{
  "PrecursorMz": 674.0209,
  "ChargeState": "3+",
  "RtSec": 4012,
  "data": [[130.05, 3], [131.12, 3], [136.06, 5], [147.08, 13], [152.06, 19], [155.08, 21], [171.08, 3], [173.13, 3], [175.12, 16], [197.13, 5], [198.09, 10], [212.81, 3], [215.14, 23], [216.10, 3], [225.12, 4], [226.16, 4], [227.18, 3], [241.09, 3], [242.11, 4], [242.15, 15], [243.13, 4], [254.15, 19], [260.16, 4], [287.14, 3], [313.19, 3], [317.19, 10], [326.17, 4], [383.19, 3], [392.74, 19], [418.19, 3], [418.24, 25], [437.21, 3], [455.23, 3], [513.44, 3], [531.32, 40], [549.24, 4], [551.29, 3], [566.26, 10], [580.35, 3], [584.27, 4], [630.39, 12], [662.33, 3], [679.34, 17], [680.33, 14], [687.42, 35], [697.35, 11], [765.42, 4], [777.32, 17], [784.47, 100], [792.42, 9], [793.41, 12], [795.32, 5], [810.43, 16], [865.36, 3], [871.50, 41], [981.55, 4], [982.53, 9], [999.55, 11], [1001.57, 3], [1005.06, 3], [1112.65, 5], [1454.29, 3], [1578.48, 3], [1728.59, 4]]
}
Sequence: ELT[Phospho]GSNLLLQSPGVLTAAR 90%; else ELTGS[Phospho]NLLLQSPGVLTAAR 5%
Positional isomers that this scan does not fully resolve.
Formula: C84H147N24O31P | Explained intensity: 72% | Source protein: Protein EVI2A (Evi2a, P20934) | Residues: 193-211 | Organism: Mus musculus | Measured neutral mass: 2019.041 Da | Residues whose order the peaks leave open: E1-L2, T3-L8
Peak identities (first sequence):
* 155.08 = int PG
* 175.12 = y1
* 198.09 = int QS-18
* 215.14 = a2
* 216.10 = int QS
* 225.12 = b2-18
* 227.18 = int LL
* 242.11 = int SPG
* 242.15 = int LQ
* 243.13 = b2
* 254.15 = int PGV
* 317.19 = y3
* 326.17 = b3-98
* 383.19 = b4-98
* 392.74 = y8^2
* 418.24 = y4
* 531.32 = y5
* 584.27 = b6-98
* 630.39 = y6
* 687.42 = y7
* 697.35 = b7-98
* 777.32 = b7-18
* 784.47 = y8
* 810.43 = b8-98
* 871.50 = y9
* 981.55 = y10-18
* 982.53 = y10-17
* 999.55 = y10
* 1112.65 = y11

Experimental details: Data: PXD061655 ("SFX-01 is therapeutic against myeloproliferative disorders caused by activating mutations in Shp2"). The sample originates from Mus musculus. The study tests whether the sulforaphane complex SFX-01 inhibits hyperactive Shp2 in a Ptpn11 D61G mouse model of Noonan syndrome. For phosphoproteomics, CD11b+ myeloid bone marrow cells from wild-type or Ptpn11 D61G heterozygous mice were treated with PBS or 10 µM SFX-01 for 2 h, and their phosphopeptides were profiled. The enzyme used for digestion was trypsin. Acquisition was done on Q Exactive.